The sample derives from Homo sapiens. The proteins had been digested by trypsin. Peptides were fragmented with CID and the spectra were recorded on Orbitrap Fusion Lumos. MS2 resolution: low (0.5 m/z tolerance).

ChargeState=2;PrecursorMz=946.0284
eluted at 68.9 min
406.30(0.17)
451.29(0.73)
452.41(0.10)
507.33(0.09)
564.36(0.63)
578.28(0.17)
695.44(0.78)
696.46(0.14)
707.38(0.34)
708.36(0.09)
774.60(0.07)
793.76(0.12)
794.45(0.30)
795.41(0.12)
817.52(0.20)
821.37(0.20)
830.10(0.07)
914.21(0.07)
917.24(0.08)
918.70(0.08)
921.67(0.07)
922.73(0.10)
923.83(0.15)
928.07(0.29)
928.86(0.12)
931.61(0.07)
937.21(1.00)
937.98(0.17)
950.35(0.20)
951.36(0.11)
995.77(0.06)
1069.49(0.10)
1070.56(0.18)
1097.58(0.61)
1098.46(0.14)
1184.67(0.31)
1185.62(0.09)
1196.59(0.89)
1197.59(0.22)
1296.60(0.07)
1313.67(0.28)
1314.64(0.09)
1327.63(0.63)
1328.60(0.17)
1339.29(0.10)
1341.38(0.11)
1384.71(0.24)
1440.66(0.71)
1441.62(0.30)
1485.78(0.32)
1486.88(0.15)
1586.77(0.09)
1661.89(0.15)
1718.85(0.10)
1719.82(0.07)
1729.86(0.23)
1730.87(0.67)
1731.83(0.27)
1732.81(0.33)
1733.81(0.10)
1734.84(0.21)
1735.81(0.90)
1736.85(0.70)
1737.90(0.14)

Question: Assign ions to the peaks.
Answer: y1 = 451.29, y2 = 564.36, y3 = 695.44, y4 = 794.45, y6 = 1070.56, y7 = 1184.67, y8 = 1313.67, y9 = 1384.71, y10 = 1485.78, b1 = 406.30, b2 = 507.33, b3 = 578.28, b4 = 707.38, b5 = 821.37, b6 = 950.35, b7 = 1097.58, b8 = 1196.59, b9 = 1327.63, b10 = 1440.66, y8-NH3 = 1296.60, a7 = 1069.49, parent-H2O++ = 937.21, y1 13C = 452.41, y3 13C = 696.46, b4 13C = 708.36, y4 13C = 795.41, b6 13C = 951.36, b7 13C = 1098.46, y7 13C = 1185.62, b8 13C = 1197.59, y8 13C = 1314.64, b9 13C = 1328.60, b10 13C = 1441.62, y10 13C = 1486.88

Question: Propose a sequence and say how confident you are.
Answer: {"[TMTpro]-TTAENEFVMLK[TMTpro]": "almost certain"}

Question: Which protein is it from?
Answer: Keratin, type II cytoskeletal 5 (KRT5, P13647), residues 266 to 276.

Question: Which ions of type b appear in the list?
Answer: b1, b2, b3, b4, b5, b6, b7, b8, b9 and b10.

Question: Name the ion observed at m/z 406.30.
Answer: m/z 406.30 is labelled b1, which refers to the first residue (T), charge 1+.

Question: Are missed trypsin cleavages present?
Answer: None were missed.